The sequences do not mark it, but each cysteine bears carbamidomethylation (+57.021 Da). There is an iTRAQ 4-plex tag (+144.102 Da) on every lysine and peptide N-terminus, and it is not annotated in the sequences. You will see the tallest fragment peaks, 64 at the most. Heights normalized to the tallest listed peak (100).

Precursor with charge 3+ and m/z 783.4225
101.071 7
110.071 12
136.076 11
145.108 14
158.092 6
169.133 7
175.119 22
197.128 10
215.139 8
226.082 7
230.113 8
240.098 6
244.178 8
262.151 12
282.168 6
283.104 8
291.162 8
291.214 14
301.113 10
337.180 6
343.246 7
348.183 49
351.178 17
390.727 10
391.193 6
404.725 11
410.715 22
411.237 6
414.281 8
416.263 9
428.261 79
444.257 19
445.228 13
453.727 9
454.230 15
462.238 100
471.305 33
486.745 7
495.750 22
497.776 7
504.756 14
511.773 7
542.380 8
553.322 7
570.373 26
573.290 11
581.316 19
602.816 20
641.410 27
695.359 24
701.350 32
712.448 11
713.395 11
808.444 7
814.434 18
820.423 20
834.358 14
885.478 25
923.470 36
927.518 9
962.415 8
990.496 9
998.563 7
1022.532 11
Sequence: KACGDSTLTQITAGLDPVGR
Estimated confidence: very likely, 90%
Alternative assignments: n/a
Mods: only the fixed ones; Chemical formula: C93[13C]6H170N28[15N]2O33S; Calculated monoisotopic mass: 2347.2409 Da; Precursor error: +2.0 ppm; Intensity explained: 31%; Bonds covered: 8 of 19; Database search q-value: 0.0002; Protein match: Guanine nucleotide-binding protein G(I)/G(S)/G(T) subunit beta-2 (Gnb2, P62880)
Identified fragments: imm(Q) = 101.071; whole tag = 145.108; y1-17 = 158.092; y1 = 175.119; internal TAG = 230.113; b5^2 = 410.715; y4-17 = 411.237; y4 = 428.261; b6-18^2 = 445.228; b6^2 = 454.230; b7-18^2 = 495.750; b7^2 = 504.756; b9-18^2 = 602.816; y7 = 713.395; b5 = 820.423; y9 = 885.478; b7-18 = 990.496; y10 = 998.563

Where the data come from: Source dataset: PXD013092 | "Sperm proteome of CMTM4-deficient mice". The sample was obtained from Mus musculus. The sample: material: sperm; itraq mix: Cmtm4 knockout and wild type. Protease used: trypsin. These spectra were measured on Q Exactive.